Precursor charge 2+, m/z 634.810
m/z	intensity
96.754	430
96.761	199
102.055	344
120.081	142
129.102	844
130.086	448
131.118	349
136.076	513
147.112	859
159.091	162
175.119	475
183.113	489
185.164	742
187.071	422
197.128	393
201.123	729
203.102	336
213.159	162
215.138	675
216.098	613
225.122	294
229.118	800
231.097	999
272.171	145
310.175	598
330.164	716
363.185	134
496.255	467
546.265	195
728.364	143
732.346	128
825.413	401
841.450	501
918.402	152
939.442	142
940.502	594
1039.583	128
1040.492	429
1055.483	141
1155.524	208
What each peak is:
immonium E	102.06
y1-18	129.10
y1-17	130.09
immonium Y	136.08
y1	147.11
immonium W	159.09
a2	201.12
b2	229.12
y2	310.18
b3	330.16
y3	496.26
y6	825.41
y7	939.44
y8	1040.49
y9	1155.52
Peptide candidates:
1) LDTNSEIWYK, 0.99
PTMs: none | Formula: C58H85N13O19 | Theoretical neutral mass: 1267.6085 Da | Matched intensity: 46% | Source protein: DOMON domain-containing protein (TRIADDRAFT_64351, B3SB41) | Location: 261-270 | Observed mass: 1267.605 Da | Order not shown by the fragments: S5-I7

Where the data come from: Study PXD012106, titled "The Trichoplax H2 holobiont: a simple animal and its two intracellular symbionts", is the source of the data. organism=Trichoplax sp. H2. Proteolytic enzyme: trypsin. Acquired on Q Exactive with HCD.